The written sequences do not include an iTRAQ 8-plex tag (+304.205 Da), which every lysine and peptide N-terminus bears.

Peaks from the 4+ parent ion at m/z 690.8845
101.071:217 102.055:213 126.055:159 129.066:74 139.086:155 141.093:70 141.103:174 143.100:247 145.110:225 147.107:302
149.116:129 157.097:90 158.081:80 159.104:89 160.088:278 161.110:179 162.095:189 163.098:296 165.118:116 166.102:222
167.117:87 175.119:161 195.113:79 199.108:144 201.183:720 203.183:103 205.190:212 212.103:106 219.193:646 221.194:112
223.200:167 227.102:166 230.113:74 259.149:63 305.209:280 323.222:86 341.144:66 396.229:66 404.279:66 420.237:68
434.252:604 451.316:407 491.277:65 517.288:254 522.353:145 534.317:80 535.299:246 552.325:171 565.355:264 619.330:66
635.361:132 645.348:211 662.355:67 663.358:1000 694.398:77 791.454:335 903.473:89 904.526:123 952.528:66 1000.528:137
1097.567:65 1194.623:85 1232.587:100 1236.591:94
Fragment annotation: 663.36 is b(3); 434.25 is b(1); 451.32 is y(1); 791.45 is y(4); 305.21 is intact tag; 565.36 is y(2); 517.29 is b(2)-H2O; 535.30 is b(2); 101.07 is Imm-Q; 102.06 is Imm-E; 645.35 is b(3)-H2O; 694.40 is y(3); 396.23 is y(4)^2; 341.14 is int PEN; 952.53 is y(11)^2
ID: ETQPPPPKEEDLPENK
Chance of being right: 0.99
Mods: only the fixed ones
Precursor error: -0.7 ppm
Intensity explained: 36%
Bond coverage: 8 of 15
Protein: Stress-induced-phosphoprotein 1 (A0A3Q1GF25)
Species: Acanthochromis polyacanthus

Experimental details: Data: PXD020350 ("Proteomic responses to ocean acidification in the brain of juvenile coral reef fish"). Sampled organism(s): Acanthochromis polyacanthus. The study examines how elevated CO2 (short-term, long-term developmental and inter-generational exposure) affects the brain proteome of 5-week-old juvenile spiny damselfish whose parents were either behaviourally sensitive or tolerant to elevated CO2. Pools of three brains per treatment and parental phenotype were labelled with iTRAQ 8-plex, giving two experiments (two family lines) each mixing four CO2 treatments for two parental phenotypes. Recorded for this sample: material: whole brain; time: juvenile, 5 weeks old; extract: protein, tryptic peptides, SCX fractionated; mixed channels: control and elevated CO2 (short-term, long-term, inter-generational) for sensitive and tolerant parental phenotypes. enzyme=trypsin. Run on Q Exactive HF.